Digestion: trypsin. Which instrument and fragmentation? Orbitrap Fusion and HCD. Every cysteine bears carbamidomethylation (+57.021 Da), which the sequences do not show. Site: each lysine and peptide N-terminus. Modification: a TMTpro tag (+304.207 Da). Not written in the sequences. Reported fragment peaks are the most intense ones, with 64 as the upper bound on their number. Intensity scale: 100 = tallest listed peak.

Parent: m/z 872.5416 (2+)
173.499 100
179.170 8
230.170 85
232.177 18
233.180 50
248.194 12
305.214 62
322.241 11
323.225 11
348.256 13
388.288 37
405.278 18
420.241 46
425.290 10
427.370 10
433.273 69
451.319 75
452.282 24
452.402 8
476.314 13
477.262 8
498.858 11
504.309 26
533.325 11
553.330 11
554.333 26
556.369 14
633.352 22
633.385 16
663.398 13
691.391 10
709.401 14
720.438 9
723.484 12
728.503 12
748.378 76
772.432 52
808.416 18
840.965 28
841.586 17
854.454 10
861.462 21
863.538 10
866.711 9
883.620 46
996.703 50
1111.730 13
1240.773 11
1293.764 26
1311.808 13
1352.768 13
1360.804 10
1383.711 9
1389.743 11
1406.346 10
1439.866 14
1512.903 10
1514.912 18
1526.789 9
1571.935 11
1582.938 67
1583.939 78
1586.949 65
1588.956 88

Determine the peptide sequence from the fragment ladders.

The neutral mass is 1743.069 Da for the 2+ precursor at m/z 872.5416.

y series, C-terminal residue first, counted from water plus a proton (19.018):
y1 451.319: +432.301 = K(+304.21)
y2 883.620: +432.301 = K(+304.21)
y3 996.703: +113.083 = L/I
y4 1111.730: +115.027 = D
y5 1240.773: +129.043 = E
y6 1311.808: +71.035 = A
From the last y ion to the intact peptide (MH+): 432.27 = Q with the terminal +304.21

Reading from the N-terminal end, the b series starts at a proton (1.007):
b1 433.273: +432.266 = Q with the terminal +304.21
b2 504.309: +71.036 = A
b3 633.352: +129.043 = E
b4 748.378: +115.026 = D
b5 861.462: +113.084 = L/I
b6 1293.764: +432.302 = K(+304.21)
Last b ion to MH+ minus water: 432.30 = K(+304.21)

The match is the peptide QAEDIKK. Its calculated mass is 1743.071 Da. The mass differences alone cannot distinguish L from I.

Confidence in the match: very high, 99%
Annotation: 305.21 cleaved tag, 405.28 a1, 433.27 b1, 451.32 y1, 476.31 a2, 504.31 b2, 556.37 y4^2, 633.35 b3, 748.38 b4, 861.46 b5, 863.54 p-H2O^2, 883.62 y2, 996.70 y3, 1111.73 y4, 1240.77 y5, 1293.76 b6, 1311.81 y6